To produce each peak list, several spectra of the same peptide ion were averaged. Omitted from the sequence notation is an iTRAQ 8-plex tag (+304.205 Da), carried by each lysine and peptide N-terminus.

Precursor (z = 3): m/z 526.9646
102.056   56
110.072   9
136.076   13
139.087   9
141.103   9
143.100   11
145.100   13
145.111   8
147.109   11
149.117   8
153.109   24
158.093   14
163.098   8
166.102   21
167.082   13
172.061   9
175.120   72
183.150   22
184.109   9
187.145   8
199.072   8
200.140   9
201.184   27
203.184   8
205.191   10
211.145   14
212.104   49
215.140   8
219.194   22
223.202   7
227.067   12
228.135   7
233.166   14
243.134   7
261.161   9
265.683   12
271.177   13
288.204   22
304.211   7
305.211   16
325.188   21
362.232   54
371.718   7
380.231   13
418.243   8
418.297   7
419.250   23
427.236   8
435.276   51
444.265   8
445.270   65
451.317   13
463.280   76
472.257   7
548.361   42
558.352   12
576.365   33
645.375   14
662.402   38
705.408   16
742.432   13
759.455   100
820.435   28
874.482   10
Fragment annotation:
102.056  E immonium
158.093  y1-NH3
175.120  y1
184.109  internal-PN-CO
187.145  internal-TL-CO
200.140  internal-NL-CO
212.104  internal-PN
215.140  internal-TL
228.135  internal-NL
233.166  internal-LF-CO
243.134  internal-LE
261.161  internal-LF
271.177  y2-NH3
288.204  y2
305.211  tag ion
325.188  internal-PNL
362.232  b1
371.718  y6-NH3++
380.231  y6++
418.243  y3-NH3
435.276  y3
445.270  b2-H2O
463.280  b2
472.257  internal-PNLF
548.361  y4
558.352  b3-H2O
576.365  b3
645.375  y5-NH3
662.402  y5
705.408  b4
742.432  y6-NH3
759.455  y6
820.435  b5
874.482  y7
Candidate: GTLEDPNLFIR
Probability correct: 99%
Competing matches: none
Calculated mass: 1577.8720 Da
Protein: Chaperone protein HtpG (htpG, P0A6Z3)
Protein positions: 606-616
Taxon: Escherichia coli

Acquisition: The sample was obtained from Escherichia coli. Fragmentation: HCD.